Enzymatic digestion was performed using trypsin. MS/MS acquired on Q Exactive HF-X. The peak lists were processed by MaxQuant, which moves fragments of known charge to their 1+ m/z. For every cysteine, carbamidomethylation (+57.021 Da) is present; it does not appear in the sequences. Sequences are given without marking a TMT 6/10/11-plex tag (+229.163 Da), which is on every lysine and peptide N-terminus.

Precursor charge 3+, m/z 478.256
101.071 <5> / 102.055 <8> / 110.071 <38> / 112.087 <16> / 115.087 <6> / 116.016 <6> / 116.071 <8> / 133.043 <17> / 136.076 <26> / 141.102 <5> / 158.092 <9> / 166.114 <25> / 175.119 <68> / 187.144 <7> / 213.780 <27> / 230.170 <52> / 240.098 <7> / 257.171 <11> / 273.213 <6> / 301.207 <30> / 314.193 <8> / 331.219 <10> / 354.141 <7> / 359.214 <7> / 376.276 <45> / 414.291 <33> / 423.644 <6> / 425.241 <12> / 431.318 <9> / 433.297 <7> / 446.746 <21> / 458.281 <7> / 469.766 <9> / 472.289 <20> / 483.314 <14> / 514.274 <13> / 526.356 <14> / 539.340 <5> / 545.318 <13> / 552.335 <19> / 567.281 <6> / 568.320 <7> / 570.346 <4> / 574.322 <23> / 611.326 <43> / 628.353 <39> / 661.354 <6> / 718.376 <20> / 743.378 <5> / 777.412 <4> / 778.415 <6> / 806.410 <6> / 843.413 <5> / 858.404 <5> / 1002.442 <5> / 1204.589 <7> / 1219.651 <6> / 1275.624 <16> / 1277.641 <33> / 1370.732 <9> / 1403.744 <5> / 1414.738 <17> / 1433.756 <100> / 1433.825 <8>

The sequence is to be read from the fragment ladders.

The precursor ion at m/z 478.256 carries charge 3+, so its neutral mass is 1431.746 Da.

y series from the C-terminal end, starting value H2O + H+ (19.018):
y1 175.119: +156.101 = R
y2 331.219: +156.100 = R
y 628.353: +297.134 = a gap of unknown composition
MH+ - last y ion: 804.40 = a gap of unknown composition

b ladder as read from the N-terminus, with a proton (1.007) as the base:
b1 301.207: +300.200 = A with the terminal +229.16
b2 414.291: +113.084 = L/I
b3 574.322: +160.031 = C(+57.02)
b4 661.354: +87.032 = S
b5 718.376: +57.022 = G

Given the precursor mass, the b ion at 718.376 and the y ion at 628.353 break bonds that are 87.03 apart: S

What the steps support is ALCSGS[297.134 Da]RR; they leave the rest open. L stands for leucine or isoleucine, which have the same mass.

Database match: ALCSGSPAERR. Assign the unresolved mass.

297.134 = PAE (calculated 297.132)
Peptide mass: 1431.746 Da (calculated).

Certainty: 99%
Fragment matches: y1 175.119, y2 331.219, y2^2 166.114, y5 628.353, b1 301.207, b2 414.291, b3 574.322, b4 661.354, b5 718.376, y1-NH3 158.092, y2-NH3 314.193, y4-NH3 514.274, y5-NH3 611.326, y9-NH3 1002.442, a1 273.213, imm(E) 102.055, imm(R-NH3) 112.087, imm(C(cam)) 133.043, cleaved tag 230.170